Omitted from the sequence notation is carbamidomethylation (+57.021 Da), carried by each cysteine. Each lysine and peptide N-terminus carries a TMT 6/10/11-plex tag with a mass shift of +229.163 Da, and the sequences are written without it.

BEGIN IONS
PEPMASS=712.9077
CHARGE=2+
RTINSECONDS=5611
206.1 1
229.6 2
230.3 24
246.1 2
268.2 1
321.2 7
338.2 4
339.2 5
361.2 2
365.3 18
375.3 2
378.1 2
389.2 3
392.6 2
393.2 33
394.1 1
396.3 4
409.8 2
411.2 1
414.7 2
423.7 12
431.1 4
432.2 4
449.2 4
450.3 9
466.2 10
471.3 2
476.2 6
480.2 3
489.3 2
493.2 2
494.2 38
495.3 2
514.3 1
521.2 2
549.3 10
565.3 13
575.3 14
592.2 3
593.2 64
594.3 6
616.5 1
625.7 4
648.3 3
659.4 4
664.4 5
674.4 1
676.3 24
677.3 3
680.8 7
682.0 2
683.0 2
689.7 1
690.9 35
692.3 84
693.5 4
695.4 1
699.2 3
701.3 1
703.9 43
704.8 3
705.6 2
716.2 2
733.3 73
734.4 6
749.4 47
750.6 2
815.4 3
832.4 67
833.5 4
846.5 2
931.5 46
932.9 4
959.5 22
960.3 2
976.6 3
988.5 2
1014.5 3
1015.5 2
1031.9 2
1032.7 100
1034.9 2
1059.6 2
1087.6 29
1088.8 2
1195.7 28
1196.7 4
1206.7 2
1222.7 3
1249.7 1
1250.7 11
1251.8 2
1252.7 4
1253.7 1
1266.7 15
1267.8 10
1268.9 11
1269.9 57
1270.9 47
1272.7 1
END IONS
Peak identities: 338.2: y2+ +YR | 676.3: y5+ +PLQ | 733.3: y6+ +G | 832.4: y7+ +V | 931.5: y8+ +V | 1032.7: y9+ +T | 393.2: b1+ +Y | 494.2: b2+ +T | 593.2: b3+ +V | 692.3: b4+ +V | 749.4: b5+ +G | 846.5: b6+ +P | 959.5: b7+ +L | 1087.6: b8+ +Q | 1250.7: b9+ +Y | 321.2: y2-NH3+ | 449.2: y3-NH3+ | 659.4: y5-NH3+ | 815.4: y7-NH3+ | 1014.5: y9-H2O+ | 476.2: b2-H2O+ | 575.3: b3-H2O+ | 365.3: a1+ | 565.3: a3+ | 664.4: a4+ | 1059.6: a8+ | 1222.7: a9+ | 466.2: a2+ or y3+ | 703.9: prec-H2O++ | 394.1: b1+ iso1 | 495.3: b2+ iso1 | 594.3: b3+ iso1 | 677.3: y5+ iso1 | 734.4: y6+ iso1 | 833.5: y7+ iso1 | 960.3: b7+ iso1 | 1088.8: b8+ iso1 | 1251.8: b9+ iso1
Sequences that fit:
1) YTVVGPLQYR (99%)
PTMs: only the fixed ones
Chemical formula: C64[13C]4H106N15[15N]O17
Monoisotopic mass: 1423.8026 Da
Error: -1.3 ppm
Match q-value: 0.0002
Precursor neutral mass: 1423.801 Da
Stretches of unproven order: none

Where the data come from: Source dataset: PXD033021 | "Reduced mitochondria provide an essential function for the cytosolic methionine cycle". The specimen is from Paratrimastix pyriformis. Recorded for this sample: material: cells; tmt channels: differential centrifugation subcellular fractions (LOPIT). The proteins underwent trypsin digestion. Spectra were acquired by CID fragmentation; the instrument was Orbitrap Fusion. Fragments were measured at unit resolution, so match them within 0.5 m/z.